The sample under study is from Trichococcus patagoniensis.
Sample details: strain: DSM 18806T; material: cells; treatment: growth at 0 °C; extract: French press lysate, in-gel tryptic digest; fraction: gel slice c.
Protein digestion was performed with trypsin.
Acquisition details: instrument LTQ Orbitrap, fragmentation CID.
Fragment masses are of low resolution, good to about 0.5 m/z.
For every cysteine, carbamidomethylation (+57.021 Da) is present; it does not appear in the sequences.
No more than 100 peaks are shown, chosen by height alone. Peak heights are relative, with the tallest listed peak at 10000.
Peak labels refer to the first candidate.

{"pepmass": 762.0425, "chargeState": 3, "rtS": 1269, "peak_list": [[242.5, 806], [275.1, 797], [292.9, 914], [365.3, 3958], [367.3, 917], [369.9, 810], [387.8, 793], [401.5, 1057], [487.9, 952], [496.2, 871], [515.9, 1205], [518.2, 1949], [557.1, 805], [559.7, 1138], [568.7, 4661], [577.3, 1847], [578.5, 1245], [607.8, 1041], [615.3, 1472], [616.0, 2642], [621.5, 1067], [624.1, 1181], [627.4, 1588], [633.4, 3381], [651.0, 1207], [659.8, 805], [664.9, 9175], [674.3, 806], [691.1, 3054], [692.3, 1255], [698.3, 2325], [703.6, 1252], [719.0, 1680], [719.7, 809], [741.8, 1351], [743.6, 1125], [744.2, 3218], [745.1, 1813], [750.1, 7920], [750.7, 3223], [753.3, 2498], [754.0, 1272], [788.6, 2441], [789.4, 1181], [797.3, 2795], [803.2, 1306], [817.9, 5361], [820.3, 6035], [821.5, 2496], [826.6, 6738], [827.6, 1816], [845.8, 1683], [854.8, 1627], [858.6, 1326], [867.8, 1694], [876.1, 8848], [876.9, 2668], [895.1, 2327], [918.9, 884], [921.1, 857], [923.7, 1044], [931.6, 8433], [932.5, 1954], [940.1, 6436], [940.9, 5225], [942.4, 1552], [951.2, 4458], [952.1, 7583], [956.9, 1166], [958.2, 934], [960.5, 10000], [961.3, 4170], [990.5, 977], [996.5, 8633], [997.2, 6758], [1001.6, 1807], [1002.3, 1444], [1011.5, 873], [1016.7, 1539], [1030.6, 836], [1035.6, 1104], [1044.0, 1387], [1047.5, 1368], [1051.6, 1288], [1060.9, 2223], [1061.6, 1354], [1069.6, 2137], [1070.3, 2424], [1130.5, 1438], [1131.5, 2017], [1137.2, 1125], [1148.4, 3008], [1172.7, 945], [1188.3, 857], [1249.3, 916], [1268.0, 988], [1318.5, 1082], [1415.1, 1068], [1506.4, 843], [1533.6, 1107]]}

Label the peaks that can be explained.
365.3: y3 +FAK
577.3: y5 +PD
691.1: y6 +N
820.3: y7 +E
518.2: y9 2+ +SK
568.7: y10 2+ +T
826.6: y14 2+
876.1: y15 2+ +V
940.1: y16 2+ +Q
996.5: y17 2+ +L
664.9: y17 3+
292.9: b2 +EY
1148.4: b9
797.3: b13 2+
960.5: b16 2+ +NPD
275.1: b2-H2O
615.3: b5-H2O
744.2: b6-H2O
633.4: y11 2+ or b5
692.3: y6 isotope
745.1: b6-H2O isotope
821.5: y7 isotope

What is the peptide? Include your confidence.
  EYLQVEKEETSKENPDFAK (near certain, 99%)

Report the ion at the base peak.
You are looking at b16 2+ at m/z 960.5, which corresponds to the first 16 residues (EYLQVEKEETSKENPD), charge 2+.

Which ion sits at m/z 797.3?
It is b13 2+ at m/z 797.3: the first 13 residues (EYLQVEKEETSKE), charge 2+.